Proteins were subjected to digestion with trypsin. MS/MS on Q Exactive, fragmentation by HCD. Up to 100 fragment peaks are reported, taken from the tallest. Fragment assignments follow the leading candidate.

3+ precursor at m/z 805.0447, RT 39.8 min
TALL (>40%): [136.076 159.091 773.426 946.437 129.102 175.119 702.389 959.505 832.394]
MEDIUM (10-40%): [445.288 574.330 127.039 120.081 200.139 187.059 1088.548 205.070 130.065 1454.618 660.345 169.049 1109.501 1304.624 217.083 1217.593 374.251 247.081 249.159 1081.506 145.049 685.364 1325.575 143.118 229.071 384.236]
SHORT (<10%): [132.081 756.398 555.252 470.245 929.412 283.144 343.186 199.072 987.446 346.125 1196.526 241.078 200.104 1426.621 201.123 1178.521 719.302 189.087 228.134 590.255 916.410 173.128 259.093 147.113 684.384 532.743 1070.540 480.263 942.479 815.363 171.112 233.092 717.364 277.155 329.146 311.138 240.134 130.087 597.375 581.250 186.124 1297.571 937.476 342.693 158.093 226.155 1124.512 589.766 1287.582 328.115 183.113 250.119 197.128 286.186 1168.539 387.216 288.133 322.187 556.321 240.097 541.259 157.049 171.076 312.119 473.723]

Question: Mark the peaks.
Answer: 175.12 [y1 +R], 374.25 [y3 +AK], 445.29 [y4 +A], 574.33 [y5 +E], 702.39 [y6 +Q], 773.43 [y7 +A], 387.22 [y7++], 959.51 [y8 +W], 1088.55 [y9 +E], 1217.59 [y10 +E], 1304.62 [y11 +S], 228.13 [b2 +NI], 384.24 [b3 +R], 660.35 [b5 +FE], 717.36 [b6 +G], 832.39 [b7 +D], 946.44 [b8 +N], 473.72 [b8++], 1109.50 [b9 +Y], 555.25 [b9++], 1196.53 [b10 +S], 1325.58 [b11 +E], 1454.62 [b12 +E], 158.09 [y1-NH3], 286.19 [y2-NH3], 556.32 [y5-H2O], 684.38 [y6-H2O], 685.36 [y6-NH3], 342.69 [y6-H2O++], 343.19 [y6-NH3++], 756.40 [y7-NH3], 942.48 [y8-NH3], 1070.54 [y9-H2O], 815.36 [b7-NH3], 929.41 [b8-NH3], 1178.52 [b10-H2O], 589.77 [b10-H2O++], 590.26 [b10-NH3++], 719.30 [b12-NH3++], 200.14 [a2], 1081.51 [a9], 1168.54 [a10], 1426.62 [a12], 189.09 [internal-SE-CO], 199.07 [internal-SE-H2O], 200.10 [internal-AQ], 217.08 [internal-SE], 259.09 [internal-EE], 328.12 [internal-SEE-H2O], 329.15 [internal-AQE], 346.13 [internal-SEE], 120.08 [imm(F)], 136.08 [imm(Y)], 159.09 [imm(W)]

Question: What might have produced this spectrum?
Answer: NIRFEGDNYSEEWAQEAAKR (0.99)

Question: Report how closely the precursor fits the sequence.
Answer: Theoretical m/z = 805.0438, thus error = +1.2 ppm.